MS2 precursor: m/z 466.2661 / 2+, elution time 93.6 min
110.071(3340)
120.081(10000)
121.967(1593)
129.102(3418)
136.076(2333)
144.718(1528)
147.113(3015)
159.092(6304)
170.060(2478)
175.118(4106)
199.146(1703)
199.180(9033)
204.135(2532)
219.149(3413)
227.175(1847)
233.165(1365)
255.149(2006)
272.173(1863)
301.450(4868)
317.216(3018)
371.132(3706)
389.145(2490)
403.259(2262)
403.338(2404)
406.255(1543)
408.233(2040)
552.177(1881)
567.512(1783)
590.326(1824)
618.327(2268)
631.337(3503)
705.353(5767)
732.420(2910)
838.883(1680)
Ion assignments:
y1 147.113
y2 204.135
y3 317.216
y5 590.326
y6 705.353
b2 227.175
y1-18 129.102
a2 199.180
internal DSW-18 371.132
internal DSW 389.145
W immonium 159.092
Putative IDs:
1. LIDSWLGK [99%]
Molecular formula: C44H70N10O12; Theoretical neutral mass: 930.5175 Da; Share of listed intensity explained: 41%; Precursor neutral mass: 930.518 Da

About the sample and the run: This one is from Sus scrofa domesticus. Protein cleavage by trypsin. Mass spectrometer: Q Exactive HF. Fragmentation method: HCD.